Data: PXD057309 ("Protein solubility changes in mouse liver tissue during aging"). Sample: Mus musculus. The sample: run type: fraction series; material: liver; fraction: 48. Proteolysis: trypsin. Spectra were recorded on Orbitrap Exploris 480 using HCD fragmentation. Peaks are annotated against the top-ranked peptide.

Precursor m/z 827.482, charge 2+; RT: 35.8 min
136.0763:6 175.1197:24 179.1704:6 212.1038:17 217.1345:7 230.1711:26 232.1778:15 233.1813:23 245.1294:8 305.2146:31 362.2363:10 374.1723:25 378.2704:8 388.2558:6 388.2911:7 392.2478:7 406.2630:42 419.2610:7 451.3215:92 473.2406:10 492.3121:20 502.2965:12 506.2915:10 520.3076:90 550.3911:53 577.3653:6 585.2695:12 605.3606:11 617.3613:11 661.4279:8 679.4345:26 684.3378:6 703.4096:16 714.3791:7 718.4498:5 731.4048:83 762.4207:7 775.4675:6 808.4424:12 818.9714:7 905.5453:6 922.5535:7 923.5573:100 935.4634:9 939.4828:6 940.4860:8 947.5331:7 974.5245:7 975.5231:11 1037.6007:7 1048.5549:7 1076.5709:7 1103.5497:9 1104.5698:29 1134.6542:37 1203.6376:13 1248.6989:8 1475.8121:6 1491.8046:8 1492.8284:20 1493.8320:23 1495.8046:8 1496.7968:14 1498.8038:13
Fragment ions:
451.3215  y1 +K(tmtpro)
550.3911  y2 +V
679.4345  y3 +E
923.5573  y5 +PF
1037.6007  y6 +N
1134.6542  y7 +P
1248.6989  y8 +N
406.2630  b1 +(tmtpro)-T
520.3076  b2 +N
617.3613  b3 +P
731.4048  b4 +N
975.5231  b6 +PF
1104.5698  b7 +E
1203.6376  b8 +V
661.4279  y3-H2O
905.5453  y5-H2O
502.2965  b2-H2O
714.3791  b4-NH3
378.2704  a1
492.3121  a2
703.4096  a4
947.5331  a6
1076.5709  a7
818.9714  parent-NH3++
212.1038  int NP
217.1345  int PF-CO
245.1294  int PF
374.1723  int PFE
473.2406  int PFEV
585.2695  int PNPFE
684.3378  int PNPFEV
305.2146  tag ion
Assignment: (tmtpro)-TNPNPFEVK(tmtpro) (confidence 0.99)
Modifications: a TMTpro tag on the N-terminus and a TMTpro tag on K9 | Chemical formula: C63[13C]14H122N14[15N]4O21 | Theoretical neutral mass: 1652.9383 Da | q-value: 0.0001 | From protein: Nucleolar protein 14 (Nop14, Q8R3N1) | Location: 27-35 | Species: Mus musculus | Order not fixed by the main ion series: P5-F6